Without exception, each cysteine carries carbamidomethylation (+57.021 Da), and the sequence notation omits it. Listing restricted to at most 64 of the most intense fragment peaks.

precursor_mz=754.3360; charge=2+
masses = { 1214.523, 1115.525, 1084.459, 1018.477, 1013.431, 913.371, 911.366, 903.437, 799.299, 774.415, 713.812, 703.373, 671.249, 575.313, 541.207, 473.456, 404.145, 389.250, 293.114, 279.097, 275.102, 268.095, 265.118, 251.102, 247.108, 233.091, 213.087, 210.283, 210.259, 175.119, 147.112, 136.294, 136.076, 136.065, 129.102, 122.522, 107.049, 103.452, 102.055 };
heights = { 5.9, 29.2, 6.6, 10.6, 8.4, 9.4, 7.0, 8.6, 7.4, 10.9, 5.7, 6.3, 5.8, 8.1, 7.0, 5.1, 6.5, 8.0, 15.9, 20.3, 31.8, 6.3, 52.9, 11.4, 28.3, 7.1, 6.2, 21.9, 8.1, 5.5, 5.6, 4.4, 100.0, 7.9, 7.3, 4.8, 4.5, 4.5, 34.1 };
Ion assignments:
175.119	y1 +R
389.250	y3 +IT
575.313	y5 +AD
703.373	y6 +Q
774.415	y7 +A
1018.477	y9 +DE
1115.525	y10 +P
279.097	b2 +YD
251.102	a2
213.087	internal PD
102.055	imm(E)
136.076	imm(Y)
Interpretation: YDNPDEAQADITR
Chance of being right: 0.99
Order not shown by the fragments: Y1-D2, D5-E6, A9-D10, I11-T12

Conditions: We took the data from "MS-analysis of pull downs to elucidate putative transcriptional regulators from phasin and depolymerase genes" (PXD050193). Organism of origin: Cupriavidus necator H16. Conditions of this sample: strain: Re2058/pCB113 (derived from H16); material: promoter pull-down eluate from crude protein extract; medium: mineral salts medium with canola oil and urea; treatment: promoter DNA pull-down. Digestion of the proteins employed trypsin. Note that the instrument was Q Exactive HF. These are deconvoluted peaks, so an ion of higher charge, the precursor included, can appear at its 1+ m/z.